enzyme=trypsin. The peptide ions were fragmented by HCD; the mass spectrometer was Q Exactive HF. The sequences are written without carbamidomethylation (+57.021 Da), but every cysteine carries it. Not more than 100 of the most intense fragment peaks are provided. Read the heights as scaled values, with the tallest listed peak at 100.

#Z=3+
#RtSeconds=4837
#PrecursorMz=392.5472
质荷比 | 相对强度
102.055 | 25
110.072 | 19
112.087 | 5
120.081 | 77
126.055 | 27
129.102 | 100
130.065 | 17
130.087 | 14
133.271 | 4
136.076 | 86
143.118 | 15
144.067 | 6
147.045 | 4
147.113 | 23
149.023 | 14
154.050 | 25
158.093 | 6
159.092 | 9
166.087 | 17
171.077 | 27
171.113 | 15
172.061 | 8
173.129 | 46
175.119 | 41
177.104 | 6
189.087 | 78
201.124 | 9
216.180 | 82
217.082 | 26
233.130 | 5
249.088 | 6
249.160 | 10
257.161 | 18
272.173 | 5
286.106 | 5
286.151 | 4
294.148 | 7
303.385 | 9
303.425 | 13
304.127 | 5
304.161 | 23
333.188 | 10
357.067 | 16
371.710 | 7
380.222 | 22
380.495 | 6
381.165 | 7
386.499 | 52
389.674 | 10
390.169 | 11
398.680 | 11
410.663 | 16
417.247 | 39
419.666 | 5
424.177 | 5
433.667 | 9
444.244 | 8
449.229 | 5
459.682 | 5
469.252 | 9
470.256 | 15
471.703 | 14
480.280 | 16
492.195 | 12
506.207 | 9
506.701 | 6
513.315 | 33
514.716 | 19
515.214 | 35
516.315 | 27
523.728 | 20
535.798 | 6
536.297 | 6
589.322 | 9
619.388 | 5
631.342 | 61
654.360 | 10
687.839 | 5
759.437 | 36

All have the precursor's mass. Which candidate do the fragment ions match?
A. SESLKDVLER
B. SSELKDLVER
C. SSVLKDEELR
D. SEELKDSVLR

Best fit: A
Matched b and y ions by option: 9 for A, 6 for B, 2 for C and 4 for D.

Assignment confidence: high
Labelled peaks:
102.055,immonium E
112.087,immonium R-NH3
158.093,y1-NH3
175.119,y1
189.087,a2
217.082,b2
286.106,b3-H2O
286.151,y2-H2O
304.161,y2
371.710,y6-NH3 2+
380.222,y6 2+
417.247,y3
444.244,int(SLKD)
480.280,y8 2+
516.315,y4
535.798,y9-H2O 2+
536.297,y9-H2O 2+ 13C
631.342,y5
759.437,y6